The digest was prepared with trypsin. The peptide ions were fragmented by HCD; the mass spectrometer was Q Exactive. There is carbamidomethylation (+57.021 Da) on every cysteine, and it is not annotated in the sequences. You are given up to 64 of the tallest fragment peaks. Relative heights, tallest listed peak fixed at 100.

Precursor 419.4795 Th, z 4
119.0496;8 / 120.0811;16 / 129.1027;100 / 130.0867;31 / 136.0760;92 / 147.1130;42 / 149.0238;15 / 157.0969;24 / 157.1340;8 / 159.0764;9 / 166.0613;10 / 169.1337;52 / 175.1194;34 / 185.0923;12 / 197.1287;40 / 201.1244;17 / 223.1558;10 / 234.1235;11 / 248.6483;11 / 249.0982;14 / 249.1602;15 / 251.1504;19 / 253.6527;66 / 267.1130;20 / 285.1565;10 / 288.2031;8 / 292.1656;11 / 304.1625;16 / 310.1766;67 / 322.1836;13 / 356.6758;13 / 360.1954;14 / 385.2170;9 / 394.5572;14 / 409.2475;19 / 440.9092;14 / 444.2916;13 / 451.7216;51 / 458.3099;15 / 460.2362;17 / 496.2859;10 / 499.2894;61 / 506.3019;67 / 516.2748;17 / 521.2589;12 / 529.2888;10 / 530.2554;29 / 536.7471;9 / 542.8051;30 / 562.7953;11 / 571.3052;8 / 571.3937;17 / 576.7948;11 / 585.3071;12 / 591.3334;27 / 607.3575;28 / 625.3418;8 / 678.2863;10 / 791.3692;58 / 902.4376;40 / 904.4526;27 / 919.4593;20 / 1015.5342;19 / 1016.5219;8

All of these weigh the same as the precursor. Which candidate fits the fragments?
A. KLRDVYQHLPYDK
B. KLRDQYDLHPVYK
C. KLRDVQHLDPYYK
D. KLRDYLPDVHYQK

Candidate B. Ion types: b and y; matched: 3 for A, 10 for B, 3 for C and 2 for D.

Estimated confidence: 99%
Peak identities:
129.1027: y1-H2O
130.0867: y1-NH3
136.0760: imm Y
147.1130: y1
169.1337: internal PV-CO
197.1287: internal PV
223.1558: internal LH-CO
248.6483: b4-NH3(2+)
251.1504: internal LH
253.6527: y4(2+)
292.1656: y2-H2O
310.1766: y2
322.1836: y5(2+)
360.1954: internal PVY
385.2170: internal LRD
409.2475: y3
451.7216: b7-NH3(2+)
460.2362: b7(2+)
496.2859: b4-NH3
506.3019: y4
516.2748: y12(3+)
576.7948: b9-NH3(2+)
585.3071: b9(2+)
902.4376: b7-NH3
919.4593: b7
1015.5342: b8-NH3
1016.5219: y8-H2O